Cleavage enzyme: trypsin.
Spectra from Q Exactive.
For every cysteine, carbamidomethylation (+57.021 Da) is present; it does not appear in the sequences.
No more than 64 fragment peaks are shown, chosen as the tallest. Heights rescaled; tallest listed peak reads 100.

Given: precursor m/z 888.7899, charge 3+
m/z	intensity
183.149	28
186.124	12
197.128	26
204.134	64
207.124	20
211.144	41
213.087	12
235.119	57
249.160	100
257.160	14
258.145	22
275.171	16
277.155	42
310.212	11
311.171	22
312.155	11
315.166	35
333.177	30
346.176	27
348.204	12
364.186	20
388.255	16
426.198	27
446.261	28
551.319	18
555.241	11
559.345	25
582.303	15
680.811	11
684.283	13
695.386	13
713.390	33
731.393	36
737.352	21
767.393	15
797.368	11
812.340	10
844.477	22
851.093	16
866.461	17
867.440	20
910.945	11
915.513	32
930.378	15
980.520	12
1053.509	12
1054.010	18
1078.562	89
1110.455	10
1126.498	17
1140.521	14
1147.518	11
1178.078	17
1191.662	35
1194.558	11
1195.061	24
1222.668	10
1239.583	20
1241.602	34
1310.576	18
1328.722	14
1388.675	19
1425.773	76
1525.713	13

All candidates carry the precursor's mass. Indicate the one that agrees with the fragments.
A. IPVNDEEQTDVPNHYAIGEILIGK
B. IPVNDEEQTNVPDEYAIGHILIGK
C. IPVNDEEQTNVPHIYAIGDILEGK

Pick C, IPVNDEEQTNVPHIYAIGDILEGK.

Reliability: very strong, 99%
Peak identities:
- y2, 204.134
- y3, 333.177
- y4, 446.261
- y5, 559.345
- y7, 731.393
- y8, 844.477
- y9, 915.513
- y11, 1191.662
- y12, 1328.722
- y13, 1425.773
- y13²⁺, 713.390
- y21²⁺, 1178.078
- y23³⁺, 851.093
- b2, 211.144
- b3, 310.212
- b7, 797.368
- b10, 1140.521
- b11, 1239.583
- b13²⁺, 737.352
- b16²⁺, 910.945
- b19²⁺, 1053.509
- y2-H2O, 186.124
- y3-H2O, 315.166
- a2, 183.149
- PV internal, 197.128
- PH-CO internal, 207.124
- PH internal, 235.119
- IY-CO internal, 249.160
- IY internal, 277.155
- PVN internal, 311.171
- PHI internal, 348.204
- PVND internal, 426.198
- PVNDE internal, 555.241
- PHIYA internal, 582.303
- PVNDEE internal, 684.283
- PHIYAI internal, 695.386
- b19²⁺+i, 1054.010